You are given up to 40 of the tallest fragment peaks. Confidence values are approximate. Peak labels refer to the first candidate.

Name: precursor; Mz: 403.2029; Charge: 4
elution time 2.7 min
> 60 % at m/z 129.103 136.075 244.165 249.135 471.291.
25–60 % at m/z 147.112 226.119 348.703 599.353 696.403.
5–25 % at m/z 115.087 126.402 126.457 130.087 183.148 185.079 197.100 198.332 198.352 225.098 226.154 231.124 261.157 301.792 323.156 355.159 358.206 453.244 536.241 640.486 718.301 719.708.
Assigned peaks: 147.112: y1 +K; 244.165: y2 +P; 358.206: y3 +N; 471.291: y4 +I; 599.353: y5 +Q; 696.403: y6 +P; 348.703: y6++; 129.103: y1-H2O; 130.087: y1-NH3; 226.154: y2-H2O; 249.135: b2-NH3; 225.098: internal SH; 226.119: internal PQ; 453.244: internal PQIN; 136.075: imm(Y)
Assignment: KHYTC[+57.0215]SHPQINPK
Est. probability: 99%
Chemical formula: C70H108N22O20S; Cleavages seen: 6 of 12; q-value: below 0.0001; Source protein: Glutathione S-transferase omega-like 2 (SMACR_01776, A0A8S9A670); Residues: 385-397; Taxon: Sordaria macrospora; Measured neutral mass: 1608.782 Da

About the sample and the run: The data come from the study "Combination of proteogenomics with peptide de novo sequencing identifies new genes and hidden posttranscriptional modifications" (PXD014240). Sample species: Sordaria macrospora. Sample details: strain: R19027 (wild type); genotype: wild type; genome: PRJNA391581; material: mycelium; time: 7 days; medium: BMM liquid medium; method: trypsin digestion, pH 8. The proteins were cleaved with trypsin.